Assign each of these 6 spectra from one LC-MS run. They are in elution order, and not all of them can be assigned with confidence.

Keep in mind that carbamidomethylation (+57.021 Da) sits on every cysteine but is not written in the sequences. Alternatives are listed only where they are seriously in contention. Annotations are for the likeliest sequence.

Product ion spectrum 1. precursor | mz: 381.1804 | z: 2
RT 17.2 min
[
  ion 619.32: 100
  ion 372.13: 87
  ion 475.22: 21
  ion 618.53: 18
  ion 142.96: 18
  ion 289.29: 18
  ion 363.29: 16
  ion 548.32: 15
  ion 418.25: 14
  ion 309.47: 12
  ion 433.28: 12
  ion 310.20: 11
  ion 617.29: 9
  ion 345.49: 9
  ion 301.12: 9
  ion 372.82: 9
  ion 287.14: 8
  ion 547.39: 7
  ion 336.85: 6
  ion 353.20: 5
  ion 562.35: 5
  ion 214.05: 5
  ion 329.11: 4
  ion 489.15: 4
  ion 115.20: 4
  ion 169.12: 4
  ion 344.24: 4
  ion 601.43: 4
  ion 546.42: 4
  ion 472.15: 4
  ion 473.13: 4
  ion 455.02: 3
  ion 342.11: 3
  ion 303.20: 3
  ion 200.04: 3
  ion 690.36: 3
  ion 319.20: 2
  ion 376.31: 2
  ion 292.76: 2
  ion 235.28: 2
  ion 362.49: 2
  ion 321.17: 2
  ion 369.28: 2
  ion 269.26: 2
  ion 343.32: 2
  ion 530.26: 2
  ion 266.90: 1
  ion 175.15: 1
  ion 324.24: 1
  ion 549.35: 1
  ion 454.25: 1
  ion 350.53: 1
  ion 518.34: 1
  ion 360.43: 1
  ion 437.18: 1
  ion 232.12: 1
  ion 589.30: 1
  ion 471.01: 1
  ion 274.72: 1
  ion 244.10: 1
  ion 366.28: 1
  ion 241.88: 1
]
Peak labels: y3 at 289.29, y4 at 418.25, y5 at 475.22, y6 at 562.35, y7 at 619.32, y7^2 at 310.20, y8 at 690.36, b4 at 287.14, b5 at 344.24, a2 at 115.20, prec-18^2 at 372.13
Top candidate: AAGSGEGGR
How sure: 0.99
Monoisotopic mass: 760.3464 Da; Bond coverage: 6 of 8; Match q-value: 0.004; Precursor neutral mass: 760.346 Da

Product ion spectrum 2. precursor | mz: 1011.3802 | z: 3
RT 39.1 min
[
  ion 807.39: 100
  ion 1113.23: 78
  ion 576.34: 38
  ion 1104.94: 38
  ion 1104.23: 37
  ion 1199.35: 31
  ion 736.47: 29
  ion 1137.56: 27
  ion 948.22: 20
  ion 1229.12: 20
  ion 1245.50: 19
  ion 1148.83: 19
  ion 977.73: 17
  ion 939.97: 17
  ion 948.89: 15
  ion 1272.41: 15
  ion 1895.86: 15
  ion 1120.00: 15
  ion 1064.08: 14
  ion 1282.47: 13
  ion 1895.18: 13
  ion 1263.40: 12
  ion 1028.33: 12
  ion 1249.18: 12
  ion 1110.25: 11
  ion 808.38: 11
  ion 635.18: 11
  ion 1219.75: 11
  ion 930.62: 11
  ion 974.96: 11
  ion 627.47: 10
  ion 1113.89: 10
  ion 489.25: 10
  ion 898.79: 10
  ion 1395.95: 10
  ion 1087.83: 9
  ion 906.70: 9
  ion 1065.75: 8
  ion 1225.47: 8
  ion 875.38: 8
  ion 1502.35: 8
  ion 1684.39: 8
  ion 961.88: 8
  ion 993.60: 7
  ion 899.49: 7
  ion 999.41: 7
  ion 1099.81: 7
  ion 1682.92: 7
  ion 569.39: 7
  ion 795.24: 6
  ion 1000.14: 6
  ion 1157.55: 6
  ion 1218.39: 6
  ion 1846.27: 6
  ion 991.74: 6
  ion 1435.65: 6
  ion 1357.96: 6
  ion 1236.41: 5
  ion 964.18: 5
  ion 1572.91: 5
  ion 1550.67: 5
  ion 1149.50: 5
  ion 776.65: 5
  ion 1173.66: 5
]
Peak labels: y4 at 489.25, y5 at 576.34, y6 at 736.47, y7 at 807.39, y8 at 906.70, y9 at 977.73, y10 at 1137.56, y10^2 at 569.39, y11 at 1236.41, y19^2 at 961.88, y24^2 at 1199.35, y25^2 at 1249.18, b5 at 635.18, b6 at 795.24, b11 at 1225.47, b12 at 1282.47, b18^2 at 898.79, b19 at 1895.86, b20^2 at 1028.33, b21^2 at 1064.08, b22^2 at 1113.23, b23^2 at 1148.83, b24^2 at 1229.12, b25^2 at 1272.41, b15-18 at 1435.65, b16-18 at 1550.67, y7 iso1 at 808.38
Top candidate: QCSCVCSGGNN(+0.98)GGGGN(+0.98)NNVCAVACSPGCR
How sure: 0.35
Other contenders: QCSCVCSGGNN(+0.98)GGGGNN(+0.98)NVCAVACSPGCR (0.30); QCSCVCSGGNN(+0.98)GGGGNNN(+0.98)VCAVACSPGCR (0.25)
Localization is not certain.
Precursor neutral mass: 3031.119 Da

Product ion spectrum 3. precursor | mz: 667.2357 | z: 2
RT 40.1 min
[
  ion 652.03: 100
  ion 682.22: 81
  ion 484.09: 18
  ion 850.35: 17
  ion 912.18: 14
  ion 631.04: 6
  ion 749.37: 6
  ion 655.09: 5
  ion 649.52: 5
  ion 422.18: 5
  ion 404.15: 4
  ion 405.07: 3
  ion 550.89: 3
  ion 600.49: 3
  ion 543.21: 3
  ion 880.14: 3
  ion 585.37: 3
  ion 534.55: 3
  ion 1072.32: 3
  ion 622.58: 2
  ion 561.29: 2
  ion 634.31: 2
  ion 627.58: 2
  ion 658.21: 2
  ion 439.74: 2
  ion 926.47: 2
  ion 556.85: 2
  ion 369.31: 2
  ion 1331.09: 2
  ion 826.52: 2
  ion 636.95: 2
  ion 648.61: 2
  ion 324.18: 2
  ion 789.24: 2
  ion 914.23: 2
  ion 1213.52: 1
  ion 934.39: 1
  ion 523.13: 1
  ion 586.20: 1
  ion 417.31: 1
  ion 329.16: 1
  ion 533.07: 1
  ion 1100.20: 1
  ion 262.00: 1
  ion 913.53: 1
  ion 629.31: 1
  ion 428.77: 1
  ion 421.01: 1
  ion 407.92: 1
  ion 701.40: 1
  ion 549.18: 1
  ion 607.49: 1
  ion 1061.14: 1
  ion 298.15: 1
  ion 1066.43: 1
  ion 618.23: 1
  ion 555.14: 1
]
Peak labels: y3 at 422.18, y4 at 585.37, y5 at 682.22, y7 at 850.35, b3 at 484.09, b5 at 652.03, b6 at 749.37, b7 at 912.18, b8 at 1072.32, y3-18 at 404.15, b5-18 at 634.31, y4 iso1 at 586.20
Top candidate: CYCPAPYCQD
How sure: 0.99
Monoisotopic mass: 1332.4573 Da; Bond coverage: 5 of 9; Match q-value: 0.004; Precursor neutral mass: 1332.457 Da

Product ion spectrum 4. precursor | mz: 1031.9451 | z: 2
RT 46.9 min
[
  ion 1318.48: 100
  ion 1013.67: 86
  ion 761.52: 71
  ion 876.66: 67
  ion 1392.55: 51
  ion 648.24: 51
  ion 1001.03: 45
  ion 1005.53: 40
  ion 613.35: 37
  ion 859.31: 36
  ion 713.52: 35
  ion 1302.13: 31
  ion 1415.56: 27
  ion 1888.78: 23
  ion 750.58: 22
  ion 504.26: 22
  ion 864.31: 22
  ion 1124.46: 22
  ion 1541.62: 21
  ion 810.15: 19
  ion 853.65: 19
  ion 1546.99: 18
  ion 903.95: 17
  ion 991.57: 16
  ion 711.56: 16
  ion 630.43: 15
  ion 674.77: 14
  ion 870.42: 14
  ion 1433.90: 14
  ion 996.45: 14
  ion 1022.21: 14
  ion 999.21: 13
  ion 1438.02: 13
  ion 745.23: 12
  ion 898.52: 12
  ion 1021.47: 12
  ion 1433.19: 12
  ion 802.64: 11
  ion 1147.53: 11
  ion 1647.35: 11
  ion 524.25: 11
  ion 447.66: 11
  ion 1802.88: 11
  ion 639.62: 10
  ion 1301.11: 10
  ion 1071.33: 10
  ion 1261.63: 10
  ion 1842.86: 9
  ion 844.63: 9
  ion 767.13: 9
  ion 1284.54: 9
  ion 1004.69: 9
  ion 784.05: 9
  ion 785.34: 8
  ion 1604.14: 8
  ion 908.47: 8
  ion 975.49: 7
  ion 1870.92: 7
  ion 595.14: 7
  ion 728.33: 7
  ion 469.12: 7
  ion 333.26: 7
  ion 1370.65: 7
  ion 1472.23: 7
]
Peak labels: y6 at 504.26, y8 at 648.24, y9 at 761.52, y11 at 975.49, y13 at 1147.53, y15 at 1261.63, y16 at 1318.48, y20^2 at 853.65, b7 at 745.23, b9 at 859.31, b15 at 1415.56, b22 at 1888.78, b6-17 at 613.35, b7-17 at 728.33, b8-17 at 785.34, b12-17 at 1071.33, b14-18 at 1284.54, b17-18 at 1541.62, b22-18 at 1870.92
Top candidate: GWNTGNN(+0.98)GGGN(+0.98)GVDLGSGSGGAR
How sure: 0.90
Other contenders: GWN(+0.98)TGNNGGGN(+0.98)GVDLGSGSGGAR (0.05)
Localization is not certain.
Monoisotopic mass: 2061.8736 Da; Bond coverage: 10 of 22; Precursor neutral mass: 2061.876 Da

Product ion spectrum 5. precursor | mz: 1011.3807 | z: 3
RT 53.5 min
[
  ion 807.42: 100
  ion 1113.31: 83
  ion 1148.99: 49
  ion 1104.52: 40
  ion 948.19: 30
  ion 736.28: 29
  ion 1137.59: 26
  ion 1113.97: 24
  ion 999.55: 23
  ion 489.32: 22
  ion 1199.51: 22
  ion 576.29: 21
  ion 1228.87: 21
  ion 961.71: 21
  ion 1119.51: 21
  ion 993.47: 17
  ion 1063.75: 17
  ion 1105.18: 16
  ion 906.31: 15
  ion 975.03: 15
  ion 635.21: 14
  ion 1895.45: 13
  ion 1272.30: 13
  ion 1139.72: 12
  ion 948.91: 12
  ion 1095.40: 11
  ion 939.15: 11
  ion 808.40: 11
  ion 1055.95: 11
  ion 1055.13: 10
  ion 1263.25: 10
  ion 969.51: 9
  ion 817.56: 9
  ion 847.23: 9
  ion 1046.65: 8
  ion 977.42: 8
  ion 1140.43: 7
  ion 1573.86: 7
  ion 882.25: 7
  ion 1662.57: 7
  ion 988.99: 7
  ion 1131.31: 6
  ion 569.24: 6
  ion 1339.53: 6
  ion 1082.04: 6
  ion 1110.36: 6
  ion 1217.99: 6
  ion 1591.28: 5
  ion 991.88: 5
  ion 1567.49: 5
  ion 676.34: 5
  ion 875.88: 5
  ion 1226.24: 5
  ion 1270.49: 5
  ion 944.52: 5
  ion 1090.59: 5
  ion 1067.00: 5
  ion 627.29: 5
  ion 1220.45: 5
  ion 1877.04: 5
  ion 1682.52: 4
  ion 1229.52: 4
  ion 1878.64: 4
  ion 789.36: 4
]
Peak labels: y4 at 489.32, y5 at 576.29, y6 at 736.28, y7 at 807.42, y8 at 906.31, y9 at 977.42, y10 at 1137.59, y10^2 at 569.24, y16^2 at 847.23, y17^2 at 875.88, y19^2 at 961.71, y24^2 at 1199.51, b5 at 635.21, b7 at 882.25, b10 at 1110.36, b13 at 1339.53, b16 at 1567.49, b17 at 1682.52, b19 at 1895.45, b19^2 at 948.19, b21^2 at 1063.75, b22^2 at 1113.31, b23^2 at 1148.99, b24^2 at 1228.87, b25^2 at 1272.30, y7-18 at 789.36, y22-18^2 at 1067.00, b19-17 at 1878.64, b21-18^2 at 1055.13, b22-18^2 at 1104.52, b8 or b19-18^2 at 939.15, y23^2 or y10-18 at 1119.51, y7 iso1 at 808.40
Top candidate: QCSCVCSGGNN(+0.98)GGGGNN(+0.98)NVCAVACSPGCR
How sure: 0.45
Other contenders: QCSCVCSGGNN(+0.98)GGGGNNN(+0.98)VCAVACSPGCR (0.30); QCSCVCSGGNN(+0.98)GGGGN(+0.98)NNVCAVACSPGCR (0.20)
Localization is not certain.
Precursor neutral mass: 3031.120 Da

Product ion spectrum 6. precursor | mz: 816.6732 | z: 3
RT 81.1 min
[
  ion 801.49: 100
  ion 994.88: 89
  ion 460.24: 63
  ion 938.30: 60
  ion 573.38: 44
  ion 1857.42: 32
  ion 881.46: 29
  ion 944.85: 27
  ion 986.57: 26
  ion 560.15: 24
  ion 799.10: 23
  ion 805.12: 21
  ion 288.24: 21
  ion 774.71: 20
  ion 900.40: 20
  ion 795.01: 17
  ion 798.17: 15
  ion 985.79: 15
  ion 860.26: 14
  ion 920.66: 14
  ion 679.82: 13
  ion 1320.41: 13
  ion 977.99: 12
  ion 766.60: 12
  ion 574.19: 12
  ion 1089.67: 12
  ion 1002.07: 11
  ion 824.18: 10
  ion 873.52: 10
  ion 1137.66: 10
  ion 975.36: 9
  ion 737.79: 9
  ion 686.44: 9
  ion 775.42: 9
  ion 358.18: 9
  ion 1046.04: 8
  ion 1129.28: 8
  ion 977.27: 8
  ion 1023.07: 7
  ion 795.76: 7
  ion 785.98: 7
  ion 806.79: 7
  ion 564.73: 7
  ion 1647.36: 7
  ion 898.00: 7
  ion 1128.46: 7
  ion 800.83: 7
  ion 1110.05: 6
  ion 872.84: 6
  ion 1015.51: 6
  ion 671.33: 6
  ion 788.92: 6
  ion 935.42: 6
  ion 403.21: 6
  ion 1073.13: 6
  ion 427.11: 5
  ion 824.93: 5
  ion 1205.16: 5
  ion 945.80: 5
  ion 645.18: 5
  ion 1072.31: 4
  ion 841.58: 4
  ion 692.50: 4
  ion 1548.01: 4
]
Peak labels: y2 at 288.24, y3 at 403.21, y4 at 460.24, y5 at 573.38, y6 at 686.44, y7 at 801.49, y8 at 900.40, y10^2 at 564.73, y12^2 at 679.82, y13^2 at 737.79, y14^2 at 795.01, y17^2 at 944.85, y19^2 at 1046.04, y20^2 at 1110.05, b3 at 358.18, b5 at 560.15, b8 at 860.26, b9 at 975.36, b12 at 1320.41, b14^2 at 774.71, b15^2 at 824.18, b17^2 at 938.30, b18^2 at 994.88, b21^2 at 1137.66, y14-18^2 at 785.98, b4-18 at 427.11, b10-18 at 1072.31, b16-18^2 at 872.84, b18-18^2 at 985.79, y5 iso1 at 574.19
Top candidate: DNQSDN(+0.98)GQDDN(+0.98)DNNVDILGDLR
How sure: 0.75
Other contenders: DNQSDN(+0.98)GQDDNDNN(+0.98)VDILGDLR (0.10); DNQSDNGQ(+0.98)DDN(+0.98)DNNVDILGDLR (0.05)
Localization is not certain.
Precursor neutral mass: 2446.998 Da

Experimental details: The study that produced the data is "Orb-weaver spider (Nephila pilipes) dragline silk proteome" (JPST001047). The sample material stems from Nephila pilipes. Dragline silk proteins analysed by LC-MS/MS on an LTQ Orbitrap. Sample conditions: material: dragline silk. Digestion enzyme: trypsin. MS instrument: LTQ Orbitrap. The fragment scans are low resolution (about ±0.5 m/z).